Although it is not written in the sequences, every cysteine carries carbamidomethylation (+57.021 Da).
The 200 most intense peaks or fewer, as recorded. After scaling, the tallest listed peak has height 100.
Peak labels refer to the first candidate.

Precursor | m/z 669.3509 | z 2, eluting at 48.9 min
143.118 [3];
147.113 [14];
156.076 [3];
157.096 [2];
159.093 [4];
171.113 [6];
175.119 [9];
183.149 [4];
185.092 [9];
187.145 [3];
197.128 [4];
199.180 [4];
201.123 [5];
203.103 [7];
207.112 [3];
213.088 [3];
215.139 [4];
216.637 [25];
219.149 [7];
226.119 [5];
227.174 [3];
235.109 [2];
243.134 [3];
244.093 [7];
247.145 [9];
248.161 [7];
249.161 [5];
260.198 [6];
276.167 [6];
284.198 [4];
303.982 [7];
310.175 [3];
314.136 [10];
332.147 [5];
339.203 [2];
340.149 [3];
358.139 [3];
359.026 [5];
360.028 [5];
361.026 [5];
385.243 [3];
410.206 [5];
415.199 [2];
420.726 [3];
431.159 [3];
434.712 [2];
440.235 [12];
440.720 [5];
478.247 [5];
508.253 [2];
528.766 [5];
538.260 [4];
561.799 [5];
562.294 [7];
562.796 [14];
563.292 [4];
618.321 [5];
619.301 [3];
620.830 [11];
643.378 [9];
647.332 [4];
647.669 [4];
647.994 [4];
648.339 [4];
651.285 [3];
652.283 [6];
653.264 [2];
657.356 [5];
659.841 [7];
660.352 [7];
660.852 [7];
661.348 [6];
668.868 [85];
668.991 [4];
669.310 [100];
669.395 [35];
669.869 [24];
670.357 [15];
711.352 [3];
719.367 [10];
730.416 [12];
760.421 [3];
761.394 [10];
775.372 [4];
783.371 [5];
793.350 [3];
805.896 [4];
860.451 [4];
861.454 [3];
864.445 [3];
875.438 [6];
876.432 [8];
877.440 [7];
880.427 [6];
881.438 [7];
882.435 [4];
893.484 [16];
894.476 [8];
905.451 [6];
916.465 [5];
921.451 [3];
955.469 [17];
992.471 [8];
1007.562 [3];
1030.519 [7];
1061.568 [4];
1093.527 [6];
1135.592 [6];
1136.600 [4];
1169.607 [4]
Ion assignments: 147.113 (y1), 248.161 (y2), 643.378 (y6), 730.416 (y7), 893.484 (y8), 1135.592 (y10), 203.103 (b2), 332.147 (b3), 185.092 (b2-H2O), 314.136 (b3-H2O), 660.352 (precursor-H2O²⁺), 339.203 (int PQL), 660.852 (precursor-H2O²⁺+i), 661.348 (precursor-H2O²⁺+2i), 1136.600 (y10+i)
ID: TTELYSPQLGTK - 99%
Monoisotopic mass: 1336.6874 Da; Intensity explained: 14%; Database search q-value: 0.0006; Protein match: Phosphodiesterase (PDE8B, A0A3Q1M5L1); Protein positions: 484-495; Measured neutral mass: 1336.687 Da; Residues the ladder does not order: P7-G10

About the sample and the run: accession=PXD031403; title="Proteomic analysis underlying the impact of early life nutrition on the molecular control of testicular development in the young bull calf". Organism: Bos taurus. The sample: material: testes parenchyma. The protein sample was treated with trypsin for digestion. Fragmentation by HCD; spectra measured on Q Exactive.